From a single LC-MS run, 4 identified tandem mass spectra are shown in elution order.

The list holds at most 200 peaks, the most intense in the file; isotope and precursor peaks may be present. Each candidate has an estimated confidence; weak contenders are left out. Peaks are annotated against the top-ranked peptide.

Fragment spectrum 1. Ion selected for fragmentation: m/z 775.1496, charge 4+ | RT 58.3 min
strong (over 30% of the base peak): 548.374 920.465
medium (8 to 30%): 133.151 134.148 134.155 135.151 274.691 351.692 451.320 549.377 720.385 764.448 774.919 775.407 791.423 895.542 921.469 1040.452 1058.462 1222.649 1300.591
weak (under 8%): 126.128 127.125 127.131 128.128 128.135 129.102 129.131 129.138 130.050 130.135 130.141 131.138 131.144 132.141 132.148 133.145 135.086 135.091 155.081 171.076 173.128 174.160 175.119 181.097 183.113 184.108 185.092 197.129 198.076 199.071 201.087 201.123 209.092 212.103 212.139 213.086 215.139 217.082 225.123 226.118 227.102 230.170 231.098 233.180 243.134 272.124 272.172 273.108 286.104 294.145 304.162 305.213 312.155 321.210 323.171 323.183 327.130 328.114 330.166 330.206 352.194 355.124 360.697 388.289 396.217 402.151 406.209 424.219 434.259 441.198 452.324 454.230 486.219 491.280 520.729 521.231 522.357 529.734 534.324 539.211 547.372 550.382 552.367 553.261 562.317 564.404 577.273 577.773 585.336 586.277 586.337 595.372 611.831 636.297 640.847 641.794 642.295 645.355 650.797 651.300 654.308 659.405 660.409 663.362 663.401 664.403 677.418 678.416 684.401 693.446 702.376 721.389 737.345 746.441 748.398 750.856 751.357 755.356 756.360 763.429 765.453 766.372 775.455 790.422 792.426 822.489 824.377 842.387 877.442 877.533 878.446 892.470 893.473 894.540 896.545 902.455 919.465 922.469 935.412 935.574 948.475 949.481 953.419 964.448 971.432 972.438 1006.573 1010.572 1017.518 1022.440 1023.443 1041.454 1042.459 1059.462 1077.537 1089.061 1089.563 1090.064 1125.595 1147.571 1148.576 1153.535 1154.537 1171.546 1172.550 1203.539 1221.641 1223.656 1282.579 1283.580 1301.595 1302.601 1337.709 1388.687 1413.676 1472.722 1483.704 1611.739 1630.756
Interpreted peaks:
m/z 126.128: tag reporter
m/z 127.125: tag reporter
m/z 127.131: tag reporter
m/z 128.128: tag reporter
m/z 128.135: tag reporter
m/z 129.131: tag reporter
m/z 129.138: tag reporter
m/z 130.135: tag reporter
m/z 130.141: tag reporter
m/z 131.138: tag reporter
m/z 131.144: tag reporter
m/z 132.141: tag reporter
m/z 132.148: tag reporter
m/z 133.145: tag reporter
m/z 133.151: tag reporter
m/z 134.148: tag reporter
m/z 134.155: tag reporter
m/z 135.151: tag reporter
m/z 173.128: internal SL-CO
m/z 183.113: internal SL-H2O
m/z 199.071: internal SE-H2O
m/z 201.087: internal AE
m/z 201.123: internal SL
m/z 209.092: internal EP-H2O
m/z 213.086: internal TE-H2O
m/z 215.139: internal LE-CO
m/z 217.082: internal SE
m/z 225.123: internal LE-H2O
m/z 226.118: internal PQ
m/z 227.102: internal EP
m/z 231.098: internal TE
m/z 243.134: internal LE
m/z 274.691: y2^2
m/z 305.213: whole tag
m/z 312.155: internal ESL-H2O
m/z 323.171: internal PPQ
m/z 330.166: internal ESL
m/z 330.206: y3-H2O^2
m/z 424.219: internal PPQT
m/z 434.259: b1
m/z 451.320: y1
m/z 452.324: y1+i
m/z 491.280: b2
m/z 534.324: a3
m/z 548.374: y2
m/z 549.377: y2+i
m/z 550.382: y2+2i
m/z 553.261: internal PPQTE
m/z 562.317: b3
m/z 645.355: b4-H2O
m/z 654.308: internal PPQTET
m/z 659.405: y3-H2O
m/z 660.409: y3-H2O+i
m/z 663.362: b4
m/z 677.418: y3
m/z 678.416: y3+i
m/z 702.376: b5-H2O
m/z 720.385: b5
m/z 721.389: b5+i
m/z 746.441: y4-H2O
m/z 763.429: a6
m/z 764.448: y4
m/z 765.453: y4+i
m/z 791.423: b6
m/z 792.426: b6+i
m/z 877.533: y5
m/z 892.470: a7
m/z 893.473: a7+i
m/z 902.455: b7-H2O
m/z 919.465: y14-NH3^2
m/z 920.465: b7
m/z 921.469: b7+i
m/z 922.469: b7+2i
m/z 1006.573: y6
m/z 1017.518: b8
m/z 1089.061: y17^2
m/z 1089.563: y17^2+i
m/z 1090.064: y17^2+2i
m/z 1472.722: b12
Call: (tmtpro)-EGATGAEPPQTETTSESLELSEPK(tmtpro) as its M+1 isotope (confidence 99%)
Calculated monoisotopic mass: 3095.5643 Da; Protein: Ankyrin-2 (Ank2, Q8C8R3); Location: 3106-3129

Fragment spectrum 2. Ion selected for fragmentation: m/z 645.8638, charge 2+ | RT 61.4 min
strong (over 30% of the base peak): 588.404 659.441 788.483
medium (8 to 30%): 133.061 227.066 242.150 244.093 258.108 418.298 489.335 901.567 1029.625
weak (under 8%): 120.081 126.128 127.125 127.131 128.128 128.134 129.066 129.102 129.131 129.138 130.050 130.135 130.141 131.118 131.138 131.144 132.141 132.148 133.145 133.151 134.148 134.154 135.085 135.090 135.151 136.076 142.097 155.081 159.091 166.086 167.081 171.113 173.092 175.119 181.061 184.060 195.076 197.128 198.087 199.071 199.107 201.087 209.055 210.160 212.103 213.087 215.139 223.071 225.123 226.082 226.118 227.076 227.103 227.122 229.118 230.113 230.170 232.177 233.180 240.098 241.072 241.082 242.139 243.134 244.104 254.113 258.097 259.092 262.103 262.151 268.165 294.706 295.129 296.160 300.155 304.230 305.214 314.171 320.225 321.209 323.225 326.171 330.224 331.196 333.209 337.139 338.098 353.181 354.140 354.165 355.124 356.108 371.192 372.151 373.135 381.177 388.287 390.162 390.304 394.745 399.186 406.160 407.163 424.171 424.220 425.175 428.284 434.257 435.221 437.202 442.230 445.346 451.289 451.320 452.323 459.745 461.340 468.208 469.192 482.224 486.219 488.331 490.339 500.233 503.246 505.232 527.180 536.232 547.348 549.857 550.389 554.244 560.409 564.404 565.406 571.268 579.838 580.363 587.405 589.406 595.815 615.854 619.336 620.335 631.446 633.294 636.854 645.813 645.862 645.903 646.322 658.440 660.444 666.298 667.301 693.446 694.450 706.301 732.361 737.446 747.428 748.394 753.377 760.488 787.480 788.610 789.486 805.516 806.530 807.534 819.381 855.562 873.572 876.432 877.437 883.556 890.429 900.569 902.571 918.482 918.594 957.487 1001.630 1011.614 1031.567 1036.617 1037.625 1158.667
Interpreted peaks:
m/z 126.128: tag reporter
m/z 127.125: tag reporter
m/z 127.131: tag reporter
m/z 128.128: tag reporter
m/z 128.134: tag reporter
m/z 129.131: tag reporter
m/z 129.138: tag reporter
m/z 130.135: tag reporter
m/z 130.141: tag reporter
m/z 131.138: tag reporter
m/z 131.144: tag reporter
m/z 132.141: tag reporter
m/z 132.148: tag reporter
m/z 133.145: tag reporter
m/z 133.151: tag reporter
m/z 134.148: tag reporter
m/z 134.154: tag reporter
m/z 135.151: tag reporter
m/z 171.113: internal AV
m/z 173.092: internal AE-CO
m/z 201.087: internal AE
m/z 215.139: internal EL-CO
m/z 225.123: internal EL-H2O
m/z 230.113: internal QE-CO
m/z 240.098: internal QE-H2O
m/z 242.150: internal LQ
m/z 243.134: internal EL
m/z 244.093: y2-H2O
m/z 258.108: internal QE
m/z 262.103: y2
m/z 296.160: internal AEL-H2O
m/z 300.155: internal VAE
m/z 305.214: whole tag
m/z 314.171: internal AEL
m/z 353.181: internal ELQ-H2O
m/z 371.192: internal ELQ
m/z 372.151: y3-H2O
m/z 373.135: y3-NH3
m/z 390.162: y3
m/z 390.304: a1
m/z 418.298: b1
m/z 442.230: internal AELQ
m/z 461.340: a2
m/z 486.219: y4-NH3
m/z 489.335: b2
m/z 490.339: b2+i
m/z 500.233: internal ELQE
m/z 503.246: y4
m/z 560.409: a3
m/z 588.404: b3
m/z 589.406: b3+i
m/z 631.446: a4
m/z 636.854: precursor-H2O^2
m/z 645.862: precursor^2
m/z 659.441: b4
m/z 660.444: b4+i
m/z 760.488: a5
m/z 788.483: b5
m/z 789.486: b5+i
m/z 873.572: a6
m/z 883.556: b6-H2O
m/z 901.567: b6
m/z 902.571: b6+i
m/z 1001.630: a7
m/z 1011.614: b7-H2O
m/z 1029.625: b7
m/z 1158.667: b8
Call: (tmtpro)-LAVAELQEN (confidence 99%)
Calculated monoisotopic mass: 1289.7152 Da; Protein: Glucose 1,6-bisphosphate synthase (Pgm2l1, Q8CAA7); Location: 338-346; Cleavage: one end was not made by the enzyme

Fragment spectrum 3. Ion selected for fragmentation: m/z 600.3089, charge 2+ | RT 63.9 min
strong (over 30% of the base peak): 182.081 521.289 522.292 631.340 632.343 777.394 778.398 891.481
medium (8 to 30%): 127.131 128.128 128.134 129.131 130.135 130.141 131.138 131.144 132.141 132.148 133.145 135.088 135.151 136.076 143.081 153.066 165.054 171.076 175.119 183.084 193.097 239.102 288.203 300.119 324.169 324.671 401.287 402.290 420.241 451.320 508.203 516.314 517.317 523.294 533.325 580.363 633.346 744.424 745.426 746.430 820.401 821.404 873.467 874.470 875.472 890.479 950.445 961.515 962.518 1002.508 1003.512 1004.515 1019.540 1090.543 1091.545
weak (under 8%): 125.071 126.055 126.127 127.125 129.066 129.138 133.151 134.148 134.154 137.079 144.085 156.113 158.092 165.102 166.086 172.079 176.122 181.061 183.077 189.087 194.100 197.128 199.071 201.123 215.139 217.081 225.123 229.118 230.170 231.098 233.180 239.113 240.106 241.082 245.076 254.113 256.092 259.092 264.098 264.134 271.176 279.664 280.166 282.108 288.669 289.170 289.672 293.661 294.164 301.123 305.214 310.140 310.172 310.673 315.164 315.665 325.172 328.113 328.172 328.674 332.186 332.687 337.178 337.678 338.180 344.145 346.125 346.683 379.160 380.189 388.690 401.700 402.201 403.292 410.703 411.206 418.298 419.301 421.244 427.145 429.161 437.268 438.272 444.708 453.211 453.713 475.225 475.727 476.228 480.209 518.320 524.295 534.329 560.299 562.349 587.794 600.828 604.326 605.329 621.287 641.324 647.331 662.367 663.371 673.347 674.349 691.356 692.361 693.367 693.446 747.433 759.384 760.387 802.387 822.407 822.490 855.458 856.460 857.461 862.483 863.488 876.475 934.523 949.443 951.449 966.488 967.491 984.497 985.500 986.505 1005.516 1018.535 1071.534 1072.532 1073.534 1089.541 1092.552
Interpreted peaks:
m/z 126.127: tag reporter
m/z 127.125: tag reporter
m/z 127.131: tag reporter
m/z 128.128: tag reporter
m/z 128.134: tag reporter
m/z 129.131: tag reporter
m/z 129.138: tag reporter
m/z 130.135: tag reporter
m/z 130.141: tag reporter
m/z 131.138: tag reporter
m/z 131.144: tag reporter
m/z 132.141: tag reporter
m/z 132.148: tag reporter
m/z 133.145: tag reporter
m/z 133.151: tag reporter
m/z 134.148: tag reporter
m/z 134.154: tag reporter
m/z 135.151: tag reporter
m/z 136.076: imm. Y
m/z 137.079: imm. Y+i
m/z 182.081: y1
m/z 183.084: y1+i
m/z 239.102: y2
m/z 240.106: y2+i
m/z 305.214: whole tag
m/z 310.140: y3
m/z 418.298: b1
m/z 419.301: b1+i
m/z 533.325: b2
m/z 534.329: b2+i
m/z 662.367: b3
m/z 663.371: b3+i
m/z 759.384: b4-H2O
m/z 777.394: b4
m/z 862.483: a5
m/z 890.479: b5
m/z 961.515: b6
m/z 1018.535: b7
Call: (tmtpro)-LDEDLAGY (confidence 99%)
Calculated monoisotopic mass: 1198.6042 Da; Protein: 2',3'-cyclic-nucleotide 3'-phosphodiesterase (Cnp, P16330); Location: 103-110; Cleavage: one end was not made by the enzyme

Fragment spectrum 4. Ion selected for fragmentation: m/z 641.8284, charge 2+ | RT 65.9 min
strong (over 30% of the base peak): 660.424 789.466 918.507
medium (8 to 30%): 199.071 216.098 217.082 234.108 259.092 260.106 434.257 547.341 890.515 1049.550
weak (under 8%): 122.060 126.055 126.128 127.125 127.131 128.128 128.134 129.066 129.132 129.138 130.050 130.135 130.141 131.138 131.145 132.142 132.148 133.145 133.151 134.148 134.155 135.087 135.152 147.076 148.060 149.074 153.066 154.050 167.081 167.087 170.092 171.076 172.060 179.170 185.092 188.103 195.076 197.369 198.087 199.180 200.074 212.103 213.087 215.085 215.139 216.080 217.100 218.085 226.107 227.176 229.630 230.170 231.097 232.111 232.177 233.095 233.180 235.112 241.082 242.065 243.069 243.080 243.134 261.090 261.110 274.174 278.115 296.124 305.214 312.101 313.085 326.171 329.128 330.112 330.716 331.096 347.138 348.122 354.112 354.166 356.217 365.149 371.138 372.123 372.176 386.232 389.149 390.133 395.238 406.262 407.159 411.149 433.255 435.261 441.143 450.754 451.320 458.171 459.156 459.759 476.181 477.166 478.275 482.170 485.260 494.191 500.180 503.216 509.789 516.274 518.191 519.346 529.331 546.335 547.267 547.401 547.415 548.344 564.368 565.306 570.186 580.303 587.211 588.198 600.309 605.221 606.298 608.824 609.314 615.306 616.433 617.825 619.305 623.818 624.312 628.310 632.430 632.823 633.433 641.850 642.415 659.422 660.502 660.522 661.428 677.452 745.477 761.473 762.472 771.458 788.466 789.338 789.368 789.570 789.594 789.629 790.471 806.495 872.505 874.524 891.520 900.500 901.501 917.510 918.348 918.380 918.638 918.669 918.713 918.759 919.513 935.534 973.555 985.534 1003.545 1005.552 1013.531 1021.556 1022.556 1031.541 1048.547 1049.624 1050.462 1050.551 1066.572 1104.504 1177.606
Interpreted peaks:
m/z 126.128: tag reporter
m/z 127.125: tag reporter
m/z 127.131: tag reporter
m/z 128.128: tag reporter
m/z 128.134: tag reporter
m/z 129.132: tag reporter
m/z 129.138: tag reporter
m/z 130.135: tag reporter
m/z 130.141: tag reporter
m/z 131.138: tag reporter
m/z 131.145: tag reporter
m/z 132.142: tag reporter
m/z 132.148: tag reporter
m/z 133.145: tag reporter
m/z 133.151: tag reporter
m/z 134.148: tag reporter
m/z 134.155: tag reporter
m/z 135.152: tag reporter
m/z 199.180: internal LL-CO
m/z 215.139: internal LE-CO
m/z 216.098: y2-H2O
m/z 217.082: y2-NH3
m/z 217.100: y2-H2O+i
m/z 218.085: y2-NH3+i
m/z 227.176: internal LL
m/z 231.097: internal EE-CO
m/z 232.111: internal MQ-CO
m/z 233.095: internal EM-CO
m/z 234.108: y2
m/z 235.112: y2+i
m/z 241.082: internal EE-H2O
m/z 243.080: internal EM-H2O
m/z 243.134: internal LE
m/z 259.092: internal EE
m/z 260.106: internal MQ
m/z 261.090: internal EM
m/z 261.110: internal MQ+i
m/z 305.214: whole tag
m/z 347.138: y3-H2O
m/z 348.122: y3-NH3
m/z 354.166: internal LEE-H2O
m/z 356.217: internal LLE
m/z 365.149: y3
m/z 371.138: internal EMQ-H2O
m/z 372.123: internal EEM-H2O
m/z 372.176: internal LEE
m/z 389.149: internal EMQ
m/z 390.133: internal EEM
m/z 406.262: a1
m/z 434.257: b1
m/z 435.261: b1+i
m/z 476.181: y4-H2O
m/z 477.166: y4-NH3
m/z 485.260: internal LLEE
m/z 494.191: y4
m/z 503.216: internal LEEM
m/z 518.191: internal EEMQ
m/z 519.346: a2
m/z 529.331: b2-H2O
m/z 547.341: b2
m/z 548.344: b2+i
m/z 605.221: y5-H2O
m/z 632.430: a3
m/z 632.823: precursor-H2O^2
m/z 633.433: a3+i
m/z 660.424: b3
m/z 661.428: b3+i
m/z 761.473: a4
m/z 762.472: a4+i
m/z 771.458: b4-H2O
m/z 789.466: b4
m/z 890.515: a5
m/z 891.520: a5+i
m/z 900.500: b5-H2O
m/z 901.501: b5-H2O+i
m/z 918.507: b5
m/z 1021.556: a6
m/z 1022.556: a6+i
m/z 1031.541: b6-H2O
m/z 1049.550: b6
m/z 1050.551: b6+i
m/z 1177.606: b7
Call: (tmtpro)-ELLEEMQS (confidence 99%)
Calculated monoisotopic mass: 1281.6447 Da; Protein: Serine/threonine-protein kinase MRCK beta (Cdc42bpb, Q7TT50); Location: 920-927; Cleavage: one end was not made by the enzyme

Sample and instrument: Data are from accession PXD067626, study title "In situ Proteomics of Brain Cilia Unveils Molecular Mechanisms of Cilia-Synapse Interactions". Organism of origin: Mus musculus. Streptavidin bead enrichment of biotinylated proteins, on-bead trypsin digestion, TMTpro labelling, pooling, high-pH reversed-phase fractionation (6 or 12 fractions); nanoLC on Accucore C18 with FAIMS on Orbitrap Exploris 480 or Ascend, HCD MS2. Recorded for this sample: extract: streptavidin-enriched biotinylated proteins; fraction: fraction 1. The digest was prepared with trypsin. Acquired with HCD fragmentation.